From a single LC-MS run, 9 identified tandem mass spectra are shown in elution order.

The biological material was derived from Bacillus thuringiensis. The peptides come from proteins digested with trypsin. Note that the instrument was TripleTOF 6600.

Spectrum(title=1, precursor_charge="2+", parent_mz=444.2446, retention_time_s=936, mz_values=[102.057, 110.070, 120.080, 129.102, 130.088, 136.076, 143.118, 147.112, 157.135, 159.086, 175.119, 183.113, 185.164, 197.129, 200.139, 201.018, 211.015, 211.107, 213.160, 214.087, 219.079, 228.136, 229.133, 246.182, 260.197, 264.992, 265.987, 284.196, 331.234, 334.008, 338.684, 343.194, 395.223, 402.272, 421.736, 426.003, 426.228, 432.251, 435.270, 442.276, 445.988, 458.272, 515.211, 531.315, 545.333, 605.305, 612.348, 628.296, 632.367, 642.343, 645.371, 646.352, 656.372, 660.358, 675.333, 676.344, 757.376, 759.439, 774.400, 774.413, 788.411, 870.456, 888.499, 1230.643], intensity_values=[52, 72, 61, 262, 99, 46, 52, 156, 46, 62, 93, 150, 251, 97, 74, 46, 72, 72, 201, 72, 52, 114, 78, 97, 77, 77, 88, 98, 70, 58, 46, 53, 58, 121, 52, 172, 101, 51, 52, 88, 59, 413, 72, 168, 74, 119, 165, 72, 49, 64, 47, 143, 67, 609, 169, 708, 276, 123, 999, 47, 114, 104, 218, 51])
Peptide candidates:
1. INEEAALK (0.99)
Elemental formula: C38H66N10O14
Matched intensity: 38%
Matched peaks: [(102.06, "imm(E)"), (129.10, "y1-H2O"), (130.09, "y1-NH3"), (147.11, "y1"), (200.14, "a2"), (211.11, "b2-NH3"), (228.14, "b2"), (260.20, "y2"), (331.23, "y3"), (402.27, "y4"), (531.32, "y5"), (628.30, "b6"), (642.34, "y6-H2O"), (660.36, "y6"), (757.38, "y7-NH3"), (774.40, "y7")]

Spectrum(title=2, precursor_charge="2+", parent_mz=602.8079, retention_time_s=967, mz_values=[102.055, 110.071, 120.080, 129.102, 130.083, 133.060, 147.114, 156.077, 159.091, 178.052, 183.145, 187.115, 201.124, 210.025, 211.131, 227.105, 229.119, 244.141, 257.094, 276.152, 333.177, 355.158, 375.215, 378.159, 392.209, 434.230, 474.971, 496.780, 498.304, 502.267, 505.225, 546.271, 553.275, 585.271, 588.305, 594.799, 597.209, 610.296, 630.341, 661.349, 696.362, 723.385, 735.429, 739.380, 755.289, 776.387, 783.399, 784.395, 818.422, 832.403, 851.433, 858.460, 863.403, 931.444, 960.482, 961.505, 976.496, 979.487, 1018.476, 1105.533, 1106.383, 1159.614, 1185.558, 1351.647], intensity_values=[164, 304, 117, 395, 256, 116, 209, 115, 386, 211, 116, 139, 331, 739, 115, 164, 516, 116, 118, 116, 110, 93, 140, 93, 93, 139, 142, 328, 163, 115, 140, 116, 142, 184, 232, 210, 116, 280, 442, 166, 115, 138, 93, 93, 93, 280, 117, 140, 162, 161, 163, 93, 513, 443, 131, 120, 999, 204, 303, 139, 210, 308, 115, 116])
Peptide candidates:
1. VELSDASQVEK (0.99)
Elemental formula: C50H85N13O21
Matched intensity: 30%
Matched peaks: [(102.06, "imm(E)"), (129.10, "y1-H2O"), (147.11, "y1"), (201.12, "a2"), (229.12, "b2"), (276.15, "y2"), (553.28, "y10++"), (661.35, "y6"), (776.39, "y7"), (863.40, "y8"), (976.50, "y9"), (1105.53, "y10")]

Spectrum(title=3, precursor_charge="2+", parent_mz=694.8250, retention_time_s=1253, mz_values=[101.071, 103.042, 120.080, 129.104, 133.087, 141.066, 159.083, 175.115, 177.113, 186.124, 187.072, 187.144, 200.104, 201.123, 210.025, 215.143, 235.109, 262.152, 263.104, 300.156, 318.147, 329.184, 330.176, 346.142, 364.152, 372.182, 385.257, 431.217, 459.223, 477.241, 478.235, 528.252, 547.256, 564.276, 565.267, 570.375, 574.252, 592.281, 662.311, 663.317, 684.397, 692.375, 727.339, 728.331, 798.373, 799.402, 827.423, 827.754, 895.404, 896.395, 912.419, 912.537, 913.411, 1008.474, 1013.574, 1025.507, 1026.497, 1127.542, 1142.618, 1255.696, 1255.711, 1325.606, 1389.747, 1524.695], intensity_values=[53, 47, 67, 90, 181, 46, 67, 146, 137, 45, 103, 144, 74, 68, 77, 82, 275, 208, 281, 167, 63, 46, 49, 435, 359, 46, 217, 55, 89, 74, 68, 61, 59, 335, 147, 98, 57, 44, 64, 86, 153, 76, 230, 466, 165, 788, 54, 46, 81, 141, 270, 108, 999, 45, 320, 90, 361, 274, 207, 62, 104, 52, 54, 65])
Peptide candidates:
1. DFTLNAYSTNSR (0.99)
Elemental formula: C59H89N17O22
Matched intensity: 32%
Matched peaks: [(120.08, "imm(F)"), (235.11, "a2"), (262.15, "y2"), (263.10, "b2"), (329.18, "internal-TLN"), (346.14, "b3-H2O"), (364.15, "b3"), (459.22, "b4-H2O"), (477.24, "b4"), (547.26, "y5-NH3"), (564.28, "y5"), (574.25, "b5-NH3"), (662.31, "b6"), (727.34, "y6"), (798.37, "y7"), (895.40, "y8-NH3"), (912.42, "b8"), (1008.47, "y9-NH3"), (1025.51, "y9")]

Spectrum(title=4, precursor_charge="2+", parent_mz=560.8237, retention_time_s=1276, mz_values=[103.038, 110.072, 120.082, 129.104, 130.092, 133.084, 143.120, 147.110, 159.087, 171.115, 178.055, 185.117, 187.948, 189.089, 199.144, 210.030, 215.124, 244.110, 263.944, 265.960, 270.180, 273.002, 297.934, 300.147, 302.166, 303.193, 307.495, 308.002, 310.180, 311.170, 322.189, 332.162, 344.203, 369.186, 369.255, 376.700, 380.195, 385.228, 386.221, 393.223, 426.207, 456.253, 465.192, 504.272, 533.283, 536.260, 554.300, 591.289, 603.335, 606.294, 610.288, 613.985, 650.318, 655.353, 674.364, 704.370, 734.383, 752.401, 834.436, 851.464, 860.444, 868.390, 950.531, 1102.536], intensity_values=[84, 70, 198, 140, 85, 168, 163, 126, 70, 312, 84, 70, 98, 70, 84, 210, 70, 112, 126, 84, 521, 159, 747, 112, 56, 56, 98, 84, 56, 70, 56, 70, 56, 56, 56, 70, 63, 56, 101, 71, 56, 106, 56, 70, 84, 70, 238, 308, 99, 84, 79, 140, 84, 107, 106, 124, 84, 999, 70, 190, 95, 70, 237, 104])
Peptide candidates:
1. AVVVPTPFYK (0.99)
Elemental formula: C56H85N11O13
Matched intensity: 41%
Matched peaks: [(120.08, "imm(F)"), (129.10, "y1-H2O"), (143.12, "a2"), (171.12, "b2"), (270.18, "b3"), (310.18, "y2"), (369.26, "b4"), (376.70, "y6++"), (554.30, "y4"), (606.29, "internal-PTPFY"), (655.35, "y5"), (734.38, "y6-H2O"), (752.40, "y6"), (834.44, "y7-NH3"), (851.46, "y7"), (950.53, "y8")]

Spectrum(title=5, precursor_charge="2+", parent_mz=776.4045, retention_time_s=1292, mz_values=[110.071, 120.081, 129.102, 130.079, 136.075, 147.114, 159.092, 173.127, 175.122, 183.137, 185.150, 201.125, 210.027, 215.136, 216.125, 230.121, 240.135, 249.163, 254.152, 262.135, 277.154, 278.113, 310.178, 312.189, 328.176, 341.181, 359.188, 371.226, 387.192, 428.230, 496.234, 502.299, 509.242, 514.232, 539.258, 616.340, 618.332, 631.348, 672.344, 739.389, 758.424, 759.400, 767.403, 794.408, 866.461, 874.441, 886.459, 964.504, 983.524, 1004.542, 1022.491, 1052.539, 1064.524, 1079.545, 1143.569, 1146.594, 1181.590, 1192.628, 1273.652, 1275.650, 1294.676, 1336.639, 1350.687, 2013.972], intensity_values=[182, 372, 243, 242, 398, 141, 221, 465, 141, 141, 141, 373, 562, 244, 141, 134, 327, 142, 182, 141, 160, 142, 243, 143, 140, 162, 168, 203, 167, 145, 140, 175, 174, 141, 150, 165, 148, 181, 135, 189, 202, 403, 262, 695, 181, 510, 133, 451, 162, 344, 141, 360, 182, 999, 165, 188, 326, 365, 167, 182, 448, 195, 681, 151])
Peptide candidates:
1. EKLEWETNIVYK (0.95)
Elemental formula: C72H110N16O22
Matched intensity: 22%
Matched peaks: [(129.10, "y1-H2O"), (136.08, "imm(Y)"), (147.11, "y1"), (159.09, "imm(W)"), (240.14, "b2-H2O"), (310.18, "y2"), (371.23, "b3"), (767.40, "precursor-H2O++"), (866.46, "y7"), (1052.54, "y8"), (1143.57, "b9"), (1181.59, "y9"), (1294.68, "y10")]
Another precursor seems to contribute: SIGTLDGLYEQNLK, 2+, precursor 775.91. Ions: b2 201.13, y4 502.30, y6 794.41, y9 1079.55, y10 1192.63, y12 1350.69

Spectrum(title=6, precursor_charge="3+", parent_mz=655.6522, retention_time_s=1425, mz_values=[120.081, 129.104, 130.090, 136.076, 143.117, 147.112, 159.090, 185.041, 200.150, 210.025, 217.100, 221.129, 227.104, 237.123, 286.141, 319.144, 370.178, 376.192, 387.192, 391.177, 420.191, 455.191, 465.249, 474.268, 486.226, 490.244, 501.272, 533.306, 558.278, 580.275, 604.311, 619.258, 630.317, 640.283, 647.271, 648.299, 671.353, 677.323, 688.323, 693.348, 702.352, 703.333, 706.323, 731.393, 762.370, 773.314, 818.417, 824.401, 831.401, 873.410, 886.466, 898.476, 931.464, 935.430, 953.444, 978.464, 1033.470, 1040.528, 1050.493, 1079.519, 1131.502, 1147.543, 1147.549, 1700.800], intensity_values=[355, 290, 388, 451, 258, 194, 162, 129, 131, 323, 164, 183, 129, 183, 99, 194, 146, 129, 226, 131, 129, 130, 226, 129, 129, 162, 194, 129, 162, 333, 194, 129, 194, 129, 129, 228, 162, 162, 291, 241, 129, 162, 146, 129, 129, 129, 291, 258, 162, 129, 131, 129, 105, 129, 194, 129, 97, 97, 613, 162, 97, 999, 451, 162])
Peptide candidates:
1. AVDTFGNIPPEMIDFGNK (0.99)
Elemental formula: C88H133N21O28S
Matched intensity: 41%
Matched peaks: [(120.08, "imm(F)"), (129.10, "y1-H2O"), (143.12, "a2"), (147.11, "y1"), (286.14, "b3"), (319.14, "internal-FGN"), (387.19, "b4"), (420.19, "internal-TFGN"), (465.25, "y4"), (580.28, "y5"), (693.35, "y6"), (818.42, "b8"), (824.40, "y7"), (831.40, "y15-H2O++"), (935.43, "y8-H2O"), (953.44, "y8"), (1033.47, "y9-NH3"), (1050.49, "y9"), (1147.54, "y10")]

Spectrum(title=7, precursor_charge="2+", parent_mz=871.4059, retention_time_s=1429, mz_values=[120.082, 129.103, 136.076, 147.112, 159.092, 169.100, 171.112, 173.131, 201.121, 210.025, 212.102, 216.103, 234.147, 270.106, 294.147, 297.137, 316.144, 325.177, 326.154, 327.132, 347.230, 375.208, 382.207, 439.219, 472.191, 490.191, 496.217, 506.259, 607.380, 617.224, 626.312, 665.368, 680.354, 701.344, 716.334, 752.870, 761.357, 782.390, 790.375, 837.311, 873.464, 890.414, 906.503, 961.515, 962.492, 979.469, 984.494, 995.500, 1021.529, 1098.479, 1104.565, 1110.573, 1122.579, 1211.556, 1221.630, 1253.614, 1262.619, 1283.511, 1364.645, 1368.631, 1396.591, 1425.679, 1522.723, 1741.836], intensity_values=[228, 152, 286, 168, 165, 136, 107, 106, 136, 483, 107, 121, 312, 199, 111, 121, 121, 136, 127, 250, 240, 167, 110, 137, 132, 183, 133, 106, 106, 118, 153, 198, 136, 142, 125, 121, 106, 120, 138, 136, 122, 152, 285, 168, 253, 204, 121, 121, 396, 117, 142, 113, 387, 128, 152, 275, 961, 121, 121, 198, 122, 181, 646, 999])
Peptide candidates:
1. YGPGDMTNGNQFIISK (0.90)
Elemental formula: C76H116N20O25S
Matched intensity: 19%
Matched peaks: [(120.08, "imm(F)"), (129.10, "y1-H2O"), (136.08, "imm(Y)"), (147.11, "y1"), (234.15, "y2"), (347.23, "y3"), (472.19, "b5-H2O"), (490.19, "b5"), (607.38, "y5"), (752.87, "y14-NH3++"), (761.36, "y14++"), (906.50, "y8"), (1104.57, "y10-NH3")]

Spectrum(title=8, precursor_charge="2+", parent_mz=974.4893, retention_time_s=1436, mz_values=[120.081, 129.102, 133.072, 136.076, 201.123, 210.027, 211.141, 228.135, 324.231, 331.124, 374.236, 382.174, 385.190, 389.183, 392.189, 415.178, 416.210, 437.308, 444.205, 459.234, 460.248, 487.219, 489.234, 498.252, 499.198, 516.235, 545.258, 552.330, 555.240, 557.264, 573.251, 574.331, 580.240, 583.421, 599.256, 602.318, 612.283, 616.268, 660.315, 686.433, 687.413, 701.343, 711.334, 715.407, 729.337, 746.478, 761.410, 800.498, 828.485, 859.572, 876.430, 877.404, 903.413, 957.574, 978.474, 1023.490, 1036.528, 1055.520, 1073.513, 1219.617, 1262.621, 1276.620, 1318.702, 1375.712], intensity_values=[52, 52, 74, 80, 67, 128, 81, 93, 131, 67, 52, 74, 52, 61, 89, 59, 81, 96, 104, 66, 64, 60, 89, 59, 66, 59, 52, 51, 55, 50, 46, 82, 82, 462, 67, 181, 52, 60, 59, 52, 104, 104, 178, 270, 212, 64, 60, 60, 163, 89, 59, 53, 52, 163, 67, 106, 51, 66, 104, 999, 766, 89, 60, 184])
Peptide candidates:
1. GGTDIEGVPVFDTVEDAVK (0.90)
Elemental formula: C85H134N20O32
Matched intensity: 33%
Matched peaks: [(120.08, "imm(F)"), (129.10, "y1-H2O"), (331.12, "b4"), (416.21, "a5"), (444.21, "b5"), (545.26, "a6"), (555.24, "b6-H2O"), (573.25, "b6"), (701.34, "a8"), (711.33, "b8-H2O"), (729.34, "b8"), (761.41, "y7"), (876.43, "y8"), (1023.49, "y9"), (1219.62, "y11"), (1318.70, "y12"), (1375.71, "y13")]

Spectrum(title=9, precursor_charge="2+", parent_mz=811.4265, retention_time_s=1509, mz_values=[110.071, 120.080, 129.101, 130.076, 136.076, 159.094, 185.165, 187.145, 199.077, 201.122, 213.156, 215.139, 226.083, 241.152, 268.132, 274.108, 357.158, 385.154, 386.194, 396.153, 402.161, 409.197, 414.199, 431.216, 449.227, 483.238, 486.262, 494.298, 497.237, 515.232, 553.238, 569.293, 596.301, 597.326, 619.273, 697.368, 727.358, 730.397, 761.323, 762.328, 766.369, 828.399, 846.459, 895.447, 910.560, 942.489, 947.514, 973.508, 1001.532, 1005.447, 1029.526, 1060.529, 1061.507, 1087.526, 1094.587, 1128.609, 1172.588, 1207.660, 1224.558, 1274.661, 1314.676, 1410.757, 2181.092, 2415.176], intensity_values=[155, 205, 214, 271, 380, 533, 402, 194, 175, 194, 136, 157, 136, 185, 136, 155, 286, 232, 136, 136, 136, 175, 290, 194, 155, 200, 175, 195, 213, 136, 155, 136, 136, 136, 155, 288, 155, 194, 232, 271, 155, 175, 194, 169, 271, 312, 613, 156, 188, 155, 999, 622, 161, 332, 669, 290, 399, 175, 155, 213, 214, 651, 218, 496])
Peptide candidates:
1. SIFTISNEINDLAGK (0.90)
Elemental formula: C71H116N18O25
Matched intensity: 12%
Matched peaks: [(120.08, "imm(F)"), (129.10, "y1-H2O"), (201.12, "b2"), (486.26, "y5-NH3"), (730.40, "y7"), (973.51, "y9"), (1060.53, "y10"), (1274.66, "y12")]